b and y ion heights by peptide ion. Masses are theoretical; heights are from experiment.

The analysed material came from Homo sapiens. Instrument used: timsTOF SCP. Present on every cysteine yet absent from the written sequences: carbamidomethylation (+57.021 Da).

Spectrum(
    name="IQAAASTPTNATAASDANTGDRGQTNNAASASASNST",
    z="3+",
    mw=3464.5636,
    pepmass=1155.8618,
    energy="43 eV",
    data={1363.596: (76, "y29^2+"), 1170.008: (64, "y25^2+"), 1127.569: (54, "b12"), 962.423: (8, "y20^2+"), 866.385: (8, "y10"), 841.441: (28, "b9"), 795.348: (39, "y9"), 724.311: (52, "y8"), 643.341: (70, "b7"), 637.279: (59, "y7"), 566.242: (100, "y6"), 479.210: (63, "y5"), 455.261: (76, "b5"), 408.173: (66, "y4"), 384.224: (55, "b4"), 321.140: (88, "y3")}
)

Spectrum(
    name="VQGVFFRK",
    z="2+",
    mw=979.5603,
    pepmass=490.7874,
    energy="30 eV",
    data={881.499: (25, "y7"), 753.441: (85, "y6"), 696.419: (28, "y5"), 597.351: (100, "y4"), 450.282: (51, "y3"), 384.224: (41, "b4"), 228.134: (33, "b2")}
)

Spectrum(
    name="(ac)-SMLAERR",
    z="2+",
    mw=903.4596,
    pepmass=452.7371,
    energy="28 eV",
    data={775.424: (76, "y6"), 730.355: (63, "b6"), 644.384: (65, "y5"), 531.300: (69, "y4"), 460.263: (97, "y3"), 374.174: (65, "b3"), 331.220: (100, "y2")}
)

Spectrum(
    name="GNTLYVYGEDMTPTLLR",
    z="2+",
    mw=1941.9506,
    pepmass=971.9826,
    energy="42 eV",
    data={1394.698: (42, "y12"), 1295.630: (24, "y11"), 1132.567: (61, "y10"), 868.420: (70, "b8"), 831.476: (33, "y7"), 811.398: (57, "b7"), 700.435: (68, "y6"), 648.335: (31, "b6"), 599.388: (87, "y5"), 549.267: (13, "b5"), 386.203: (50, "b4"), 273.119: (100, "b3")}
)

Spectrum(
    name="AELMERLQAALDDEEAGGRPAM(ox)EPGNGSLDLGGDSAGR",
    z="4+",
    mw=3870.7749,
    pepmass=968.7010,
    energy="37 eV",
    data={1077.018: (46, "b20^2+"), 971.498: (39, "b8"), 893.420: (100, "b16^2+"), 847.390: (16, "y9"), 730.355: (66, "b6"), 671.345: (35, "b12^2+"), 619.279: (52, "y7"), 562.258: (39, "y6"), 557.290: (65, "b10^2+"), 521.771: (63, "b9^2+")}
)

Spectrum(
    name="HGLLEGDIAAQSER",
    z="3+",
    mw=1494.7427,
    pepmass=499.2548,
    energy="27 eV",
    data={1105.564: (4, "b11"), 889.437: (23, "y8"), 835.431: (42, "b8"), 774.410: (10, "y7"), 722.347: (100, "b7"), 661.326: (58, "y6"), 661.323: (98, "b13^2+"), 590.289: (33, "y5"), 445.222: (60, "y8^2+"), 418.219: (49, "b8^2+"), 361.677: (68, "b7^2+"), 331.167: (70, "y6^2+")}
)

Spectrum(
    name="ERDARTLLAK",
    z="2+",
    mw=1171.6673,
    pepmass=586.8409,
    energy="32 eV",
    data={1026.569: (49, "b9"), 887.531: (70, "y8"), 772.504: (49, "y7"), 729.364: (47, "b6"), 701.467: (63, "y6"), 628.316: (78, "b5"), 472.215: (70, "b4"), 444.318: (57, "y4"), 401.178: (100, "b3"), 286.151: (88, "b2")}
)

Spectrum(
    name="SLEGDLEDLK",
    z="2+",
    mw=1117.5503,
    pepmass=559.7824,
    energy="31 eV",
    data={918.441: (73, "y8"), 789.399: (80, "y7"), 744.341: (12, "b7"), 732.377: (100, "y6"), 617.350: (51, "y5"), 615.298: (33, "b6"), 504.266: (29, "y4"), 387.187: (41, "b4"), 375.224: (72, "y3"), 330.166: (22, "b3"), 260.197: (35, "y2")}
)